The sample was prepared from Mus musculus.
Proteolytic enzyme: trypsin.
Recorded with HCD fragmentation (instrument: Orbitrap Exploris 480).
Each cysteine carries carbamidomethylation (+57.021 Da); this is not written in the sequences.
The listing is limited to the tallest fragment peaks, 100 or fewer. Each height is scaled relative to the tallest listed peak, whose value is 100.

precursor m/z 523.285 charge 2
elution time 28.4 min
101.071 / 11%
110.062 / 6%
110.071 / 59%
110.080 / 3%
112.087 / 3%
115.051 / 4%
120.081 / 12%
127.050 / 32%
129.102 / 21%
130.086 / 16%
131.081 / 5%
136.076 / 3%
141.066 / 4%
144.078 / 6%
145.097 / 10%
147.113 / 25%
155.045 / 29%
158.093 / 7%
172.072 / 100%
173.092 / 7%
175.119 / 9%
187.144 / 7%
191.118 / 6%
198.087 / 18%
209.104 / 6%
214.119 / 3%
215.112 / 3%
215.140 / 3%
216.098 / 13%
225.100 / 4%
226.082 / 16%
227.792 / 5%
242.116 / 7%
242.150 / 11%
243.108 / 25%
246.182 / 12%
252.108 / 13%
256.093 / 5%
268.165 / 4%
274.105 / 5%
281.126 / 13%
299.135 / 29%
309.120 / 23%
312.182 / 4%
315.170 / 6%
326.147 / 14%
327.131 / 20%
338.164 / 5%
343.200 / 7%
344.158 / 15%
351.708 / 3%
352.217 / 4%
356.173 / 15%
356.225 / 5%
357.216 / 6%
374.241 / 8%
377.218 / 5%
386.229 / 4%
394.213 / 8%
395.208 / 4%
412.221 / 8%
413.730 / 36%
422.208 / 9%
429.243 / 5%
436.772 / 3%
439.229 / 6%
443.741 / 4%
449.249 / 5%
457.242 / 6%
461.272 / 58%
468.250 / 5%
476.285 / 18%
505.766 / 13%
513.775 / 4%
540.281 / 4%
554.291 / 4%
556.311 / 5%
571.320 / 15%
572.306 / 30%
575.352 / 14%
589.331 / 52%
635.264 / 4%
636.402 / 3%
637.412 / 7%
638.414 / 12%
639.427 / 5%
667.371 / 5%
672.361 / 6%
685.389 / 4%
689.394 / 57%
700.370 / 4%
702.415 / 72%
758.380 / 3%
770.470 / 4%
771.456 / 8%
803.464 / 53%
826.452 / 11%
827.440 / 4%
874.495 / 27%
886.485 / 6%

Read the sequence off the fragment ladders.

The precursor ion (m/z 523.285, charge 2+) has a neutral mass of 1044.555 Da.

Beginning at water plus a proton (19.018), read the y ions from the C-terminus:
y1 147.113: +128.095 = K
y2 246.182: +99.069 = V
y3 374.241: +128.059 = Q
y4 461.272: +87.031 = S
y5 589.331: +128.059 = Q
y6 702.415: +113.084 = L/I
y7 803.464: +101.049 = T
y8 874.495: +71.031 = A
From the last y ion to the whole peptide (MH+): 171.07 = a gap (could be G + N, in either order)

Beginning at a proton (1.007), read the b ions from the N-terminus:
b2 172.072: +171.065 = a gap (could be G + N, in either order)
b3 243.108: +71.036 = A
b4 344.158: +101.050 = T
b5 457.242: +113.084 = L/I

Partial sequence: {171.065}ATLQSQVK. L stands for leucine or isoleucine, which have the same mass.

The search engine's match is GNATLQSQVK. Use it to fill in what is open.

GN weighs 171.064, for the gap of 171.065.
Total: 1044.556 Da calculated, 1044.555 Da from the precursor.

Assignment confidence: 99%
Labelled peaks:
- immonium Q, 101.07
- y1-H2O, 129.10
- y1-NH3, 130.09
- a2, 144.08
- int. AT-CO, 145.10
- y1, 147.11
- b2-NH3, 155.05
- b2, 172.07
- int. AT, 173.09
- int. TL-CO, 187.14
- int. QS-H2O, 198.09
- a3, 215.11
- int. TL, 215.14
- int. QS, 216.10
- b3-H2O, 225.10
- b3-NH3, 226.08
- int. LQ, 242.15
- b3, 243.11
- y2, 246.18
- b4-H2O, 326.15
- b4-NH3, 327.13
- y6-NH3²⁺, 343.20
- b4, 344.16
- y6²⁺, 351.71
- y3-NH3, 357.22
- y3, 374.24
- y8-NH3²⁺, 429.24
- b5-H2O, 439.23
- b5, 457.24
- y4, 461.27
- y5-H2O, 571.32
- y5-NH3, 572.31
- y5, 589.33
- y6-NH3, 685.39
- y6, 702.42
- y7, 803.46
- y8, 874.50